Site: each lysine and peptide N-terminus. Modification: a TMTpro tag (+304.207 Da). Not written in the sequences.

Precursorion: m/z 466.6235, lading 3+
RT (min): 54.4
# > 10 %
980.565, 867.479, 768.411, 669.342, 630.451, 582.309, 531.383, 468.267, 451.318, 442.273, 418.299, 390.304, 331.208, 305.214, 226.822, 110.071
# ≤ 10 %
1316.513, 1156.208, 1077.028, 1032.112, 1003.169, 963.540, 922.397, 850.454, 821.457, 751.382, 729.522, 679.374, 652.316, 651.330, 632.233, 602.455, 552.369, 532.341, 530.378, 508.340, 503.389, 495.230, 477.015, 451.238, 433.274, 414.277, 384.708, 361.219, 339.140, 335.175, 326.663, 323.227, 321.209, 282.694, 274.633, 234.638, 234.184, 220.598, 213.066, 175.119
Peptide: ILVVSNHGVR - very high
Mods: only the fixed ones
Molecular formula: C56[13C]7H109N17[15N]2O16
Mass error: +0.8 ppm
Share of listed intensity explained: 77%
Bond coverage: 8 of 9
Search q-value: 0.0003
Source protein: Thiosulfate sulfurtransferase (sseA, Q6MKQ0)
Protein positions: 245-254
Taxon: Bdellovibrio bacteriovorus
Ions assigned:
110.071,imm. H
175.119,y1
234.638,y4²⁺
305.214,cleaved tag
326.663,y6-NH3²⁺
331.208,y3
335.175,y6²⁺
339.140,internal-SNH
384.708,y7²⁺
390.304,a1
418.299,b1
451.238,y4-NH3
468.267,y4
503.389,a2
531.383,b2
582.309,y5
602.455,a3
630.451,b3
651.330,y6-H2O
652.316,y6-NH3
669.342,y6
729.522,b4
751.382,y7-NH3
768.411,y7
850.454,y8-NH3
867.479,y8
963.540,y9-NH3
980.565,y9

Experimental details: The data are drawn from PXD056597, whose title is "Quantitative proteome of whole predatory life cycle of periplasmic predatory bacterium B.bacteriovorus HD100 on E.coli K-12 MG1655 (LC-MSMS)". Source organism: Bdellovibrio bacteriovorus HD100. Conditions of this sample: strain: HD100 and K-12 MG1655; material: cell pellet; genotype: wild type; medium: Ca/HEPES buffer. Enzymatic digestion was performed using trypsin. MS used: Orbitrap Fusion Lumos.